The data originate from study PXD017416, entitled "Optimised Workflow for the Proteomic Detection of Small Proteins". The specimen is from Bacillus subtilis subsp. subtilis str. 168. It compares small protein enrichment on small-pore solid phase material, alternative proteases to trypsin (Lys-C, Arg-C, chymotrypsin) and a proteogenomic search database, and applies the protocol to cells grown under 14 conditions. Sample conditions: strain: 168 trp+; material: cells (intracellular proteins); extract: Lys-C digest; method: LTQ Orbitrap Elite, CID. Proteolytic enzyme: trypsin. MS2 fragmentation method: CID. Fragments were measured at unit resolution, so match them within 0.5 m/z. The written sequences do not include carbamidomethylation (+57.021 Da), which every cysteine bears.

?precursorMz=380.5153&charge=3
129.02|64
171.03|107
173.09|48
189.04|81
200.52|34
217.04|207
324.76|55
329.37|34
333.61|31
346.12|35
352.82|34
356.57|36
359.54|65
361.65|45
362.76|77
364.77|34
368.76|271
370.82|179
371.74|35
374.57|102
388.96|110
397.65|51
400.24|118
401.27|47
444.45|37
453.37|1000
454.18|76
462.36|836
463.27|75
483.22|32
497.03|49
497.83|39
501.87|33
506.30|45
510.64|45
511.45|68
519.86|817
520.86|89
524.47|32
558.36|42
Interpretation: TDEQEHPGVK
ID confidence: confident
Modifications: none
Molecular formula: C47H74N14O19
Calculated mass: 1138.5255 Da
Source protein: Sulfate adenylyltransferase (sat, O34764)
Residues: 126-135
Fragment matches:
400.24,y4
462.36,y8^2
519.86,y9^2
217.04,b2
346.12,b3
370.82,b6^2
388.96,y7-H2O^2
453.37,y8-H2O^2
189.04,a2
374.57,precursor-H2O^3